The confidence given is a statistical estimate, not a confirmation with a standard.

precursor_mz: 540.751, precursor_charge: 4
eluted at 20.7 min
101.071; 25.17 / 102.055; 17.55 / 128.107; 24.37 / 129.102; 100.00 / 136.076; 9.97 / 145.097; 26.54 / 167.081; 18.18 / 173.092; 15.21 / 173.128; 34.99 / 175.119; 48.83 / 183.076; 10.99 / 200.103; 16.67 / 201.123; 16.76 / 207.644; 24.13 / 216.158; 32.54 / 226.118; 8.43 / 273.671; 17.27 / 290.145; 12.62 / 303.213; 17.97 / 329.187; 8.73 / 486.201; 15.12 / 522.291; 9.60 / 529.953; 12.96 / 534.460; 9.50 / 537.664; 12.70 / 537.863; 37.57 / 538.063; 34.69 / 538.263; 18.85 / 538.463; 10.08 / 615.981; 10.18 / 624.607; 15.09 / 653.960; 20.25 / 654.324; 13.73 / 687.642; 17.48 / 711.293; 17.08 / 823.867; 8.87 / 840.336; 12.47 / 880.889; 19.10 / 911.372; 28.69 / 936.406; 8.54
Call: VTAQNSDKNYKAEYEEDR (confidence 0.99)
Modified residues: none; Chemical formula: C90H138N26O36; Cleavages seen: 10 of 17; Organism: Homo sapiens; Measured neutral mass: 2158.975 Da
Peak identities: 175.119 y1 | 290.145 y2 | 711.293 y5 | 840.336 y6 | 911.372 y7 | 823.867 y13++ | 880.889 y14++ | 653.960 y16+++ | 687.642 y17+++ | 201.123 b2 | 538.263 b14+++ | 936.406 y15-NH3++ | 173.128 a2 | 101.071 Q immonium | 102.055 E immonium | 136.076 Y immonium

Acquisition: The sample originates from Homo sapiens. Recorded for this sample: method: strong cation exchange fractionation; extract: strong cation exchange peptide fraction; fraction: SCX fraction 5. Proteolytic enzyme: trypsin. The method of fragmentation was HCD.